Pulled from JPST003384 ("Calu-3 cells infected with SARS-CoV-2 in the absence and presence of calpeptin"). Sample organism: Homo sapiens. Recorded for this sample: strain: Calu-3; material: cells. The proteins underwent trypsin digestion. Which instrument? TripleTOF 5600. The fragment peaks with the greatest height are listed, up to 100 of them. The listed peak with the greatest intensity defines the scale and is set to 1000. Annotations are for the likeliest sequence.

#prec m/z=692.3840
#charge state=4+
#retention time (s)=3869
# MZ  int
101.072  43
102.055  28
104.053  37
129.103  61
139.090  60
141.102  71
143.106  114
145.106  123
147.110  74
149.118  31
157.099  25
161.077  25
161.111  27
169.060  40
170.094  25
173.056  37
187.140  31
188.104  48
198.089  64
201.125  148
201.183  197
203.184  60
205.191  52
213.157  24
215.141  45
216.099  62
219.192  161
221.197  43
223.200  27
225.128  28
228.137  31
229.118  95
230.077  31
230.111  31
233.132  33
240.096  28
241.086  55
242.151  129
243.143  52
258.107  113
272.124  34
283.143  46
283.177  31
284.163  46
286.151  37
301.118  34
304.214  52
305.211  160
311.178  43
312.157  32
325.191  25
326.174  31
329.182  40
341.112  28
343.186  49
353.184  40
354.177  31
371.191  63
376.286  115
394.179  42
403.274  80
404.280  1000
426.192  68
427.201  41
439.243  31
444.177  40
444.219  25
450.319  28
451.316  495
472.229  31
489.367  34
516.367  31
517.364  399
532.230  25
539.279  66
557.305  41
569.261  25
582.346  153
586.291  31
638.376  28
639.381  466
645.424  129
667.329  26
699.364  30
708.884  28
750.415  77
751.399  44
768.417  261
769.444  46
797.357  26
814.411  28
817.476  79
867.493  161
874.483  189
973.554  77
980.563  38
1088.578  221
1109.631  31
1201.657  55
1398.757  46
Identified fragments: 102.055: imm. E, 104.053: imm. M, 173.056: int. GD, 188.104: int. NT-CO, 198.089: int. NT-H2O, 216.099: int. NT, 229.118: int. DI, 230.077: int. GDG, 230.111: int. QE-CO, 240.096: int. QE-H2O, 242.151: int. IQ, 258.107: int. QE, 272.124: int. DGV, 305.211: tag ion, 329.182: int. INT, 371.191: int. LQE, 376.286: a1, 404.280: b1, 451.316: y1, 489.367: a2, 517.364: b2, 639.381: y3, 645.424: b3, 750.415: y4-H2O, 751.399: y4-NH3, 768.417: y4, 817.476: b5, 867.493: y5, 874.483: b6, 973.554: b7, 980.563: y6, 1088.578: b8, 1109.631: y7, 1201.657: b9, 1398.757: b11-H2O
Proposed sequence: [iTRAQ8plex]-VIQGDGVDINTLQEIVEGMK[iTRAQ8plex]
Est. probability: 99%
Competing matches: none
Formula: C106[13C]14H204N30[15N]2O39S | Mass error: -0.9 ppm | Intensity explained: 61% | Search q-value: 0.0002 | From protein: Nicotinamide phosphoribosyltransferase (NAMPT, P43490) | Location: 350-369 | Taxon: Homo sapiens | Observed mass: 2765.507 Da | Order not fixed by the main ion series: G4-D5, N10-Q13, G18-M19